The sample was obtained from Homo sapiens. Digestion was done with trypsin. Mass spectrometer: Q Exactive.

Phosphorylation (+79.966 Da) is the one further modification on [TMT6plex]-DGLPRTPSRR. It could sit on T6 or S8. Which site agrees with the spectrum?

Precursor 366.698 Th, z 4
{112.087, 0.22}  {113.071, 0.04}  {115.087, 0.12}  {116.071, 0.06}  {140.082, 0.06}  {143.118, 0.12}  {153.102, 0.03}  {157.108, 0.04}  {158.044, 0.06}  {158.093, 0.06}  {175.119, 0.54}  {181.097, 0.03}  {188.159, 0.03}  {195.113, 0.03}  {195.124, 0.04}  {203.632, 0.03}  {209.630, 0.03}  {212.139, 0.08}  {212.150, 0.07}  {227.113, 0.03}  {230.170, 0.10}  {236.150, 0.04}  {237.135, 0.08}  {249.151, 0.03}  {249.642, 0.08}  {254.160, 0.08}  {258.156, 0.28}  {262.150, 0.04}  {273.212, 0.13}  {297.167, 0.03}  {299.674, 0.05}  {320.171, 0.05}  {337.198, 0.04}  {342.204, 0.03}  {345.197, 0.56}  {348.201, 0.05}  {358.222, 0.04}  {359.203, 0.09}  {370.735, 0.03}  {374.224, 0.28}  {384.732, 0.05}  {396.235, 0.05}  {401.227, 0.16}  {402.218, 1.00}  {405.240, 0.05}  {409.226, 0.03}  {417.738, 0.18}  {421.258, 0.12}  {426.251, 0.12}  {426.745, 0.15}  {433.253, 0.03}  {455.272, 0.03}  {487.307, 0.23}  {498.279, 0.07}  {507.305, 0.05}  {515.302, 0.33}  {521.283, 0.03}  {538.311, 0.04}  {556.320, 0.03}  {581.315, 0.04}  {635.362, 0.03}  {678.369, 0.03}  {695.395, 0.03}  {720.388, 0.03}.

T6 accounts for y3++ at 209.630 and y4++ at 258.156, which S8 cannot do. [TMT6plex]-DGLPRT[Phospho]PSRR, with T6 as the site.

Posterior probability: 98%
Fragment ions: 175.119 [y1] | 209.630 [y3++] | 258.156 [y4++] | 345.197 [b1] | 402.218 [b2] | 515.302 [b3] | 384.732 [b5++] | 157.108 [y1-H2O] | 158.093 [y1-NH3] | 401.227 [y3-NH3] | 498.279 [y4-NH3] | 249.151 [y4-H2O++] | 249.642 [y4-NH3++] | 299.674 [y5-H3PO4++] | 426.251 [b6-H3PO4++] | 374.224 [a2] | 487.307 [a3] | 342.204 [p-H3PO4++++] | 254.160 [PR internal] | 112.087 [imm. R-NH3] | 230.170 [whole tag]